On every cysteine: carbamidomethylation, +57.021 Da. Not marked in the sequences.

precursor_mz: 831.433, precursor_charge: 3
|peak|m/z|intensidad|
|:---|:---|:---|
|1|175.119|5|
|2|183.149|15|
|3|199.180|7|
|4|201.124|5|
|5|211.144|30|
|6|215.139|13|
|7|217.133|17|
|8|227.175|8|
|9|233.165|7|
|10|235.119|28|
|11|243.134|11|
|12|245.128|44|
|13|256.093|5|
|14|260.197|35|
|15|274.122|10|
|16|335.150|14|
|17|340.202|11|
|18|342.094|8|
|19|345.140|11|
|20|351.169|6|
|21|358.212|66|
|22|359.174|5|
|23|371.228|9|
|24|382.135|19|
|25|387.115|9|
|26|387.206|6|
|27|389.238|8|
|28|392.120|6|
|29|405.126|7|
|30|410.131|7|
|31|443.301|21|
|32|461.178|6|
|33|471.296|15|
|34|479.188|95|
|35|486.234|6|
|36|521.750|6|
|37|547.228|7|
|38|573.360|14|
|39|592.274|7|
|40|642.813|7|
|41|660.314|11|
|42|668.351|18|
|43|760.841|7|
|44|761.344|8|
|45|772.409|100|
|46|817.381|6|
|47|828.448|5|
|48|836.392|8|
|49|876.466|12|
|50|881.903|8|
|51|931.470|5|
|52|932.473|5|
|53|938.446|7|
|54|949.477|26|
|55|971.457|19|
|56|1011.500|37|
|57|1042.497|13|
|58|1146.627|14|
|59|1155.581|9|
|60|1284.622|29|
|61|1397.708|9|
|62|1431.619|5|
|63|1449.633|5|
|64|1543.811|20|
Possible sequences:
1. LPFIPHEDPRIWDSTDALELK, good, 90%
Modifications: none
Calculated monoisotopic mass: 2491.2747 Da
Share of listed intensity explained: 67%
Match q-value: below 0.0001
Organism: Aliivibrio salmonicida
Precursor neutral mass: 2491.277 Da
Residues whose order the peaks leave open: L1-P2, P5-D8, P9-D13, S14-D16, A17-L18, L20-K21
Fragment assignments:
a_2	183.15
b_2	211.14
internal LE-CO	215.14
internal PF-CO	217.13
internal PH	235.12
internal LE	243.13
internal PF	245.13
y_2	260.20
b_3-H2O	340.20
b_3	358.21
y_3-H2O	371.23
internal HED	382.14
y_3	389.24
a_4	443.30
b_4	471.30
internal PHED	479.19
y_5	573.36
internal PRIWD	668.35
y_13++	772.41
y_8	876.47
b_8-H2O	931.47
b_8-H2O M+1	932.47
b_8	949.48
y_17++	1011.50
y_13	1543.81

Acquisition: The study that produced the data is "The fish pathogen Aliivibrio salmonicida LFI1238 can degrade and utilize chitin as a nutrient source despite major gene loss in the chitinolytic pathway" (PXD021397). Organism(s): Aliivibrio salmonicida LFI1238. Experimental condition: strain: LFI1238; medium: minimal medium with 1% beta-chitin as sole carbon source; time: mid-exponential phase. Protease: trypsin. Fragmentation: HCD; instrument: Q Exactive.